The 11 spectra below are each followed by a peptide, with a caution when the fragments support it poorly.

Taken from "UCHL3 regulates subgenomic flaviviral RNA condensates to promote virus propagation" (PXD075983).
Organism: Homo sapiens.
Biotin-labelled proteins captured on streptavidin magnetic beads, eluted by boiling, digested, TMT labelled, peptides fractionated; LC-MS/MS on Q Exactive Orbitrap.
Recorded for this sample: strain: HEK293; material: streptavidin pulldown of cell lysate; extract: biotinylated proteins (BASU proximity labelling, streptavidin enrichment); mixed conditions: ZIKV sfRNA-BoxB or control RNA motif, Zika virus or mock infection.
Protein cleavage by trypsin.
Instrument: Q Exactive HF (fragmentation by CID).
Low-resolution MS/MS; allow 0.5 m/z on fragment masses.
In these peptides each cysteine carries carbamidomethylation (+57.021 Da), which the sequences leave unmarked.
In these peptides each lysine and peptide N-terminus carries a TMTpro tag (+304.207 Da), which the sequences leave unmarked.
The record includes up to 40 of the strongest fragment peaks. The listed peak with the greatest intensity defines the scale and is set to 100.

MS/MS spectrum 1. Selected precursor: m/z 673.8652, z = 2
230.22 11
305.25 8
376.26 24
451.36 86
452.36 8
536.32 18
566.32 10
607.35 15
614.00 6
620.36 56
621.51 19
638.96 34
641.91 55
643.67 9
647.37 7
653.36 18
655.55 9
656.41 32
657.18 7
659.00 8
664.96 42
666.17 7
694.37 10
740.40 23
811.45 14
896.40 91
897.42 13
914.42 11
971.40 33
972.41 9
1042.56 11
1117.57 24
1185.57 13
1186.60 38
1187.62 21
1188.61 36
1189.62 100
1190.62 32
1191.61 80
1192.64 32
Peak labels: y1 (451.36), y2 (566.32), y3 (653.36), y4 (740.40), y5 (811.45), y6 (971.40), b1 (376.26), b2 (536.32), b3 (607.35), b4 (694.37), b6 (896.40), precursor-H2O++ (664.96), y1 isotope (452.36), b6 isotope (897.42), y6 isotope (972.41)
Potential peptides:
* ACASSDK, 99%
Molecular formula: C43[13C]14H97N11[15N]4O19S
Calculated monoisotopic mass: 1345.7157 Da
Precursor mass error: +0.1 ppm
Species: Homo sapiens
Measured neutral mass: 1345.716 Da
Order not fixed by the main ion series: none

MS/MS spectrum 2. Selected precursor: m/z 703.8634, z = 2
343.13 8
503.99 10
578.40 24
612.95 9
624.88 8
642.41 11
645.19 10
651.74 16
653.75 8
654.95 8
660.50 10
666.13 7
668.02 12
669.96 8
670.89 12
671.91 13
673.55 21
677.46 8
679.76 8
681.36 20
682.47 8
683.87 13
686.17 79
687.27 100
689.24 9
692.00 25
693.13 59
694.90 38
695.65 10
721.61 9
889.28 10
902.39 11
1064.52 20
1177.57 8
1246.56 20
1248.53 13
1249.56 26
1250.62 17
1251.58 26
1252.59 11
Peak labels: y3 (343.13), y9 (902.39), b8 (1064.52), b4-H2O (645.19), precursor-H2O++ (694.90)
Potential peptides:
* AEASTGQDAPR, 20%
* AETNTGQEPR, 5%
Measured neutral mass: 1405.712 Da

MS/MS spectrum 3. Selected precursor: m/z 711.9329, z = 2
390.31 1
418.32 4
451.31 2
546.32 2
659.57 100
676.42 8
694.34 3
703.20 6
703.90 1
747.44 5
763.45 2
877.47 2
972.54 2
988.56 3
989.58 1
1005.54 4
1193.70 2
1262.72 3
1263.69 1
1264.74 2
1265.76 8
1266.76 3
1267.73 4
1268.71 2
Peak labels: y1 (451.31), y3 (676.42), y4 (763.45), y5 (877.47), y6 (1005.54), b1 (418.32), b2 (546.32), b4 (747.44), b6 (972.54), y6-NH3 (988.56), a1 (390.31), y6-NH3 isotope (989.58)
Potential peptides:
* IQNSPQK, 90%
Molecular formula: C50[13C]14H109N13[15N]4O18
Calculated monoisotopic mass: 1421.8488 Da
Precursor mass error: +1.7 ppm
Species: Homo sapiens
Measured neutral mass: 1421.851 Da
Order not fixed by the main ion series: P5-Q6

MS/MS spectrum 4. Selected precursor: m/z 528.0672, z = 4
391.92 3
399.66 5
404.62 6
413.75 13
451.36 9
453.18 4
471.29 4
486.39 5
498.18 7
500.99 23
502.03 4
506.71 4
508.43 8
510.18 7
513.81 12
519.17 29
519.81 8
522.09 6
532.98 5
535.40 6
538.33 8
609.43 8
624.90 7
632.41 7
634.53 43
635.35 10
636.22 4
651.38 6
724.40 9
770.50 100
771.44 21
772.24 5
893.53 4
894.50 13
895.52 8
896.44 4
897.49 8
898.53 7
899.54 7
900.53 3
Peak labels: none made
Potential peptides: no confident match
Measured neutral mass: 2108.240 Da

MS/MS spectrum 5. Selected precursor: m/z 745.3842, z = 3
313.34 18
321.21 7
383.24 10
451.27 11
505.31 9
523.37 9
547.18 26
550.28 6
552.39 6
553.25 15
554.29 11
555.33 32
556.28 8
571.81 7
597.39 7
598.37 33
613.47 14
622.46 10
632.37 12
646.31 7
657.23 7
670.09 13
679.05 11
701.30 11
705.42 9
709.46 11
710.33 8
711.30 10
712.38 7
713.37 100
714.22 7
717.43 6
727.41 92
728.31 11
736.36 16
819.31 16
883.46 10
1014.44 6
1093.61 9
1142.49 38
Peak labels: none made
Potential peptides: none found
Measured neutral mass: 2233.131 Da

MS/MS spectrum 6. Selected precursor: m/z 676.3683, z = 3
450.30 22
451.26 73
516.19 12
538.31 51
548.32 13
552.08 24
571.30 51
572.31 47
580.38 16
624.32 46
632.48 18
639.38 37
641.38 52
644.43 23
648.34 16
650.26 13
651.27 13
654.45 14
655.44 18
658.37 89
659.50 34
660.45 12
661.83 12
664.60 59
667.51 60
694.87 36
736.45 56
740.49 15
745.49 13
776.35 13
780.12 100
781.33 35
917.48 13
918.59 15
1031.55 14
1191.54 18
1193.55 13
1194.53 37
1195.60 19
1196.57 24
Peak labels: y1 (451.26), y2 (538.31), y3 (639.38), y4 (740.49), b5 (918.59), b6 (1031.55), b6++ (516.19), b7++ (552.08), b8++ (580.38), b9++ (644.43), b10++ (694.87), b11++ (745.49), y10-H2O++ (654.45), b8-H2O++ (571.30), b11-H2O++ (736.45), b12-H2O++ or y12++ (780.12)
Potential peptides:
* YYASEIAGQTTSK, 98%
Molecular formula: C78[13C]14H145N17[15N]4O29
Calculated monoisotopic mass: 2026.0868 Da
Precursor mass error: -1.8 ppm
Species: Homo sapiens
Measured neutral mass: 2026.083 Da
Order not fixed by the main ion series: Y1-E5

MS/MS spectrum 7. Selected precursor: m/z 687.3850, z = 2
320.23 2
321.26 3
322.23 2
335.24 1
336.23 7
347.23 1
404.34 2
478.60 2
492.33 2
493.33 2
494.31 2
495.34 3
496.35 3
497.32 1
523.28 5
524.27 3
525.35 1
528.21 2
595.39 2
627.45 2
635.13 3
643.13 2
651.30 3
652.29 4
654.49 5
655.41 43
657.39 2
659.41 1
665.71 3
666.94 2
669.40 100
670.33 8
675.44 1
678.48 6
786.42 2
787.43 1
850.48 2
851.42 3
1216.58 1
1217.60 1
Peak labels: none made
Potential peptides: no peptide assigned
Measured neutral mass: 1372.755 Da

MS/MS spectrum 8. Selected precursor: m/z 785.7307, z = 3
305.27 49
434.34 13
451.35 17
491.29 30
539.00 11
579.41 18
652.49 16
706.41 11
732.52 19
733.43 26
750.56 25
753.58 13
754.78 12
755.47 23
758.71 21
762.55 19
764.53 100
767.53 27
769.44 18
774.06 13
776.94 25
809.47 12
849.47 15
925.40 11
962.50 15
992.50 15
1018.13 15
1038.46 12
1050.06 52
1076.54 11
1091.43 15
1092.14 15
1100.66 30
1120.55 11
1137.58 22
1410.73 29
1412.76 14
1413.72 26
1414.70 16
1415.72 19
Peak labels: none made
Potential peptides: not identified
Measured neutral mass: 2354.170 Da

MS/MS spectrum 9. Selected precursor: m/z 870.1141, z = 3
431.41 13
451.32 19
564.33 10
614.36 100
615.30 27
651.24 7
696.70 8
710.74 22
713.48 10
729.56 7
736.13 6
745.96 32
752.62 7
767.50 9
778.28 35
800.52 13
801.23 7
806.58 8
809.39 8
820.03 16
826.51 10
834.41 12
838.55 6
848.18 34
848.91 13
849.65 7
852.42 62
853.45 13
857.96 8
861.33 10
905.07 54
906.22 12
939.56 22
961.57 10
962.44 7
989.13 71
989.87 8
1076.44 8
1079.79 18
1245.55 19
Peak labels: y1 (451.32), y2 (614.36), y3 (713.48), y4 (800.52), y12++ (852.42), b8 (1245.55), b11++ (820.03), b12++ (848.18), b13++ (905.07), b16++ (1079.79), b10-H2O++ (729.56), b14-H2O++ (939.56), b15-H2O++ (989.13), y2 isotope (615.30)
Potential peptides:
* DEENNPLETEYGLSVYK, 90%
Molecular formula: C103[13C]14H180N22[15N]4O40
Calculated monoisotopic mass: 2607.3201 Da
Precursor mass error: +0.1 ppm
Species: Homo sapiens
Measured neutral mass: 2607.320 Da
Order not fixed by the main ion series: D1-N5, P6-E8, T9-Y11

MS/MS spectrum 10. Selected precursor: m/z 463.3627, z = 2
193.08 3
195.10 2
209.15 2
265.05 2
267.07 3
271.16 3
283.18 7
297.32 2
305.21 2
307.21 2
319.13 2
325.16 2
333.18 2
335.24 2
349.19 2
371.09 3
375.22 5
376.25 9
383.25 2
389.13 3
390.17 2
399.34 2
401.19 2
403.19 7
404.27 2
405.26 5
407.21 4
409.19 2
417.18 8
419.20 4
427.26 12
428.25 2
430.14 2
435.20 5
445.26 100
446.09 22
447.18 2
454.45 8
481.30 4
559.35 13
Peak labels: none made
Potential peptides: unassigned
Measured neutral mass: 924.711 Da

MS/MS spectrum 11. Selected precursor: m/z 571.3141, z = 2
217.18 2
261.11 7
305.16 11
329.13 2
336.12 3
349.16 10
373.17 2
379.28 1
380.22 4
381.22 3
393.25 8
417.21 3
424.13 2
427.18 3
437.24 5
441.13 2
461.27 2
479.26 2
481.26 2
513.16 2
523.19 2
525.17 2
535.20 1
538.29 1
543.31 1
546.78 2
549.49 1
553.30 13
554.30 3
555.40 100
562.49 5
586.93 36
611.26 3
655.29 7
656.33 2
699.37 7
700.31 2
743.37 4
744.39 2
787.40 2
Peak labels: none made
Potential peptides: unassigned
Measured neutral mass: 1140.614 Da